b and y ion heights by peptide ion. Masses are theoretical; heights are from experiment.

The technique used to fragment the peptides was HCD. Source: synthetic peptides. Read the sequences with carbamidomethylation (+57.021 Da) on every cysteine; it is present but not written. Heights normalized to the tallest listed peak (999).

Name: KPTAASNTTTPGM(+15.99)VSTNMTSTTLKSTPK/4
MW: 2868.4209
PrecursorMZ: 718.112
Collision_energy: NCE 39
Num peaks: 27
147.113 358 y1
226.155 486 b2
235.142 70 b5++
244.166 999 y2
327.203 128 b3
345.213 170 y3
355.205 76 y10+++
386.203 111 b8++
398.240 132 b4
432.245 266 y4
469.277 203 b5
481.779 85 y9++
556.309 291 b6
560.340 255 y5
670.352 317 b7
673.424 158 y6
700.350 153 y20+++
771.400 232 b8
774.472 120 y7
872.447 119 b9
875.520 231 y8
900.448 110 y17++
908.446 127 b27+++
948.974 112 y18++
962.552 224 y9
973.495 169 b10
1063.599 213 y10

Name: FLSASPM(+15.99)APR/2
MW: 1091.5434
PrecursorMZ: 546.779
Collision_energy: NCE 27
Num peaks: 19
175.119 3 y1
261.160 320 b2
272.172 23 y2
294.152 53 y5++
337.668 41 y6++
343.209 14 y3
348.192 83 b3
373.187 3 y7++
416.703 24 y8++
419.229 13 b4
473.245 32 y9++
490.244 7 y4
506.261 24 b5
587.297 293 y5
674.329 234 y6
745.366 166 y7
821.386 3 b8
832.398 999 y8
945.482 32 y9

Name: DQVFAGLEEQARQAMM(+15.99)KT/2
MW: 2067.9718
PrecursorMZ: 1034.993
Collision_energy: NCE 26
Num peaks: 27
244.093 848 b2
248.160 365 y2
343.161 999 b3
395.196 357 y3
490.230 415 b4
526.236 257 y4
561.267 407 b5
597.273 164 y5
618.288 142 b6
725.332 91 y6
731.372 251 b7
754.863 279 y13++
772.379 122 b14++
790.382 318 y14++
860.415 112 b8
863.916 689 y15++
881.433 266 y7
911.417 224 b16++
913.450 302 y16++
952.470 226 y8
975.464 360 b17++
977.480 975 y17++
1080.529 167 y9
1209.571 214 y10
1338.614 127 y11
1344.654 97 b12
1508.720 89 y13

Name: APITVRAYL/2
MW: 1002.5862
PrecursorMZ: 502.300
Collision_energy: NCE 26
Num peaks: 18
132.102 121 y1
169.097 373 b2
282.181 115 b3
295.165 31 y2
319.703 12 b6++
355.221 26 b7++
383.229 52 b4
418.255 38 y7++
436.753 68 b8++
466.782 959 y8++
522.303 77 y4
621.372 214 y5
638.398 37 b6
709.436 55 b7
722.420 999 y6
835.504 722 y7
872.499 78 b8
932.556 78 y8

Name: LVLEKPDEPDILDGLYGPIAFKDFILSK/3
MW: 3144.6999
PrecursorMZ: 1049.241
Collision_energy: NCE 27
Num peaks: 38
147.113 200 y1
213.160 999 b2
234.145 684 y2
326.244 457 b3
347.229 432 y3
455.286 753 b4
460.313 98 y4
534.808 39 y9++
568.795 111 b10++
583.381 277 b5
607.381 192 y5
625.337 176 b11++
639.876 371 y11++
668.387 516 y12++
681.879 62 b12++
722.408 171 y6
739.393 113 b13++
749.919 289 y13++
767.904 299 b14++
795.461 104 b7
806.461 43 y14++
824.446 66 b15++
834.972 208 y15++
850.503 189 y7
892.485 104 y16++
924.504 206 b8
997.572 182 y8
1039.556 60 b19++
1068.609 161 y9
1111.609 50 y20++
1136.583 178 b10
1249.667 124 b11
1278.746 338 y11
1282.170 206 y23++
1335.767 525 y12
1477.778 101 b13
1498.830 158 y13
1668.936 54 y15

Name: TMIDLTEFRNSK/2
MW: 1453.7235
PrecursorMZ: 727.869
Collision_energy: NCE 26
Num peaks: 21
147.113 39 y1
233.095 999 b2
234.145 49 y2
346.180 150 b3
348.188 36 y3
461.206 486 b4
497.769 198 y8++
504.289 107 y4
555.283 148 y9++
574.291 51 b5
611.825 949 y10++
651.357 284 y5
677.345 219 y11++
780.400 341 y6
881.448 753 y7
994.532 474 y8
1107.550 47 b9
1109.559 902 y9
1221.593 41 b10
1222.643 503 y10
1308.625 97 b11

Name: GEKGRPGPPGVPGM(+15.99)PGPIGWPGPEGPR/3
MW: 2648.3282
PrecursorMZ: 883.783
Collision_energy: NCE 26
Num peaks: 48
175.119 40 y1
187.071 14 b2
272.172 16 y2
329.193 119 y3
355.185 84 y7++
390.212 10 b8++
438.738 16 b9++
448.225 28 y8++
467.249 16 b10++
516.783 173 b11++
528.289 117 b5
555.289 37 y5
565.309 64 b12++
581.804 134 y11++
593.820 71 b13++
610.315 31 y12++
612.310 45 y6
658.841 999 y13++
667.338 648 b14++
682.363 23 b7
709.363 851 y7
715.864 40 b15++
732.359 68 y14++
744.375 273 b16++
779.416 23 b8
792.901 31 b17++
809.396 707 y16++
849.443 252 b18++
876.469 18 b9
877.954 79 b19++
895.442 130 y8
933.490 49 b10
952.464 432 y9
970.994 243 b20++
984.493 28 y20++
1019.520 23 b21++
1032.558 606 b11
1061.531 30 y22++
1065.548 43 y10
1161.078 19 b24++
1162.600 235 y11
1168.092 30 y24++
1186.633 55 b13
1219.622 62 y12
1316.675 423 y13
1333.668 255 b14
1487.742 28 b16
1617.784 28 y16